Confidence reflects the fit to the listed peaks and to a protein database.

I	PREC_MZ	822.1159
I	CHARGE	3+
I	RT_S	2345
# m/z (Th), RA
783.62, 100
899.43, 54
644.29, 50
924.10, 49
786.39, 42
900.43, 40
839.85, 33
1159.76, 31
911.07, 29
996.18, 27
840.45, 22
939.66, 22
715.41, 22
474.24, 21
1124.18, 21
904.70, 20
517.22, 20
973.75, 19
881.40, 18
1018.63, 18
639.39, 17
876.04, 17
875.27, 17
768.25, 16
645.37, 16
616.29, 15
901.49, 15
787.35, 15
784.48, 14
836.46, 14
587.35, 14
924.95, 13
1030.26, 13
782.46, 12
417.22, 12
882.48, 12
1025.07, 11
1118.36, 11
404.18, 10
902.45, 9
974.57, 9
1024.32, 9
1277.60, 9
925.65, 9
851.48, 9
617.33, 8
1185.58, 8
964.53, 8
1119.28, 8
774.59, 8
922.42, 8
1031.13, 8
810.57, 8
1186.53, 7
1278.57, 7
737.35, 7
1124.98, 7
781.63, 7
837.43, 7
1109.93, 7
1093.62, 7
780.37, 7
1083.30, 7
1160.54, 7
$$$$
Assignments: y4 (417.22), y5 (474.24), y6 (587.35), y7 (644.29), y8 (715.41), y18^2 (904.70), y20^2 (1018.63), y21^2 (1083.30), b17^2 (911.07), b18^2 (939.66), b19^2 (996.18), b22^2 (1124.18), b23^2 (1159.76), b6-H2O (639.39), y16^2 or b14^2 (783.62), y9 or b7 (786.39), y17^2 or b15^2 (839.85), b8-H2O or y10-H2O (881.40), b8 or y10 (899.43), y7 13C (645.37)
Sequence: SVLEDLELPNDQVLLAAGIGQAAK, probability 90%
PTMs: none
Molecular formula: C108H182N28O37
Precursor error: +1.5 ppm
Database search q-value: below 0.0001
Protein's organism: Eubacterium limosum
Neutral mass: 2463.326 Da

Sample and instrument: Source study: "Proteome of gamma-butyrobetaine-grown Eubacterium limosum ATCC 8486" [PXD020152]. The sample under study is from Eubacterium limosum. Protease used: trypsin. Mass spectrometer used: Orbitrap Fusion. Fragment masses are of low resolution, good to about 0.5 m/z.